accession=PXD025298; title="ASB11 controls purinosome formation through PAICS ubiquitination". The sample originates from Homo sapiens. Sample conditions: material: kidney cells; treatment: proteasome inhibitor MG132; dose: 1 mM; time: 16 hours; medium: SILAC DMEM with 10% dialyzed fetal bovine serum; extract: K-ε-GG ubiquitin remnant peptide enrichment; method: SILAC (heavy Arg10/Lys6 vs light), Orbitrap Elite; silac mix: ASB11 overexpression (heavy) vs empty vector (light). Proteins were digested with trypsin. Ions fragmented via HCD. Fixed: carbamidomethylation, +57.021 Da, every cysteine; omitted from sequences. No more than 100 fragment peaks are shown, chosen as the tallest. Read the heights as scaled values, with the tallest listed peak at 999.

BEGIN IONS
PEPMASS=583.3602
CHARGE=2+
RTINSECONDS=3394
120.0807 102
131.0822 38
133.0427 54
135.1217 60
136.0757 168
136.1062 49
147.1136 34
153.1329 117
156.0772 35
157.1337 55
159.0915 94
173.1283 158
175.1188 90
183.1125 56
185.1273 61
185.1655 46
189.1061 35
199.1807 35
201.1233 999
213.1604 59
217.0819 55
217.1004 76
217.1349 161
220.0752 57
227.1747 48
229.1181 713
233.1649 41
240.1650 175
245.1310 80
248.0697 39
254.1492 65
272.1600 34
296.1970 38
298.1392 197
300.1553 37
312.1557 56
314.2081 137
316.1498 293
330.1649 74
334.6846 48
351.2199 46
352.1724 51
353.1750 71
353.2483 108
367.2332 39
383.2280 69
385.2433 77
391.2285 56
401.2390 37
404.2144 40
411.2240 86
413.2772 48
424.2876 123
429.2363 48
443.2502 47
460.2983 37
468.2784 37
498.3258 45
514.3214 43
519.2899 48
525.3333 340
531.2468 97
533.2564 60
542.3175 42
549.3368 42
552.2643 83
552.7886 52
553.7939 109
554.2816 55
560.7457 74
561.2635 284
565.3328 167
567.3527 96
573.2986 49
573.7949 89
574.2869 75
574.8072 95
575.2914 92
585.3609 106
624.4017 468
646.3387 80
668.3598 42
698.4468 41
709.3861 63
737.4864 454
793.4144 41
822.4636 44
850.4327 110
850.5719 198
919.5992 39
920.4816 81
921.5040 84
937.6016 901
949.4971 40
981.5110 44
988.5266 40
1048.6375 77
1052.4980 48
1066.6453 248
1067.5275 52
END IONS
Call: VESLLVTAISK(+6.02), firm
Intensity explained: 61%
Identified fragments: 135.1217 [y(1)-H2O], 136.1062 [y(1)-NH3], 153.1329 [y(1)], 157.1337 [int. AI-CO], 185.1273 [int. AI], 185.1655 [int. LV-CO], 199.1807 [int. LL-CO], 201.1233 [a(2)], 213.1604 [int. LV], 217.0819 [int. ES], 227.1747 [int. LL], 229.1181 [b(2)], 240.1650 [y(2)], 254.1492 [int. VTA-H2O], 272.1600 [int. VTA], 296.1970 [int. SLL-H2O], 298.1392 [b(3)-H2O], 312.1557 [int. ESL-H2O], 314.2081 [int. SLL], 316.1498 [b(3)], 330.1649 [int. ESL], 353.2483 [y(3)], 385.2433 [int. LVTA], 401.2390 [a(4)], 411.2240 [b(4)-H2O], 413.2772 [int. SLLV], 424.2876 [y(4)], 429.2363 [b(4)], 443.2502 [int. ESLL], 460.2983 [y(9)-H2O++], 514.3214 [a(5)], 525.3333 [y(5)], 542.3175 [b(5)], 624.4017 [y(6)], 737.4864 [y(7)], 850.5719 [y(8)], 919.5992 [y(9)-H2O], 937.6016 [y(9)], 1048.6375 [y(10)-H2O], 1066.6453 [y(10)]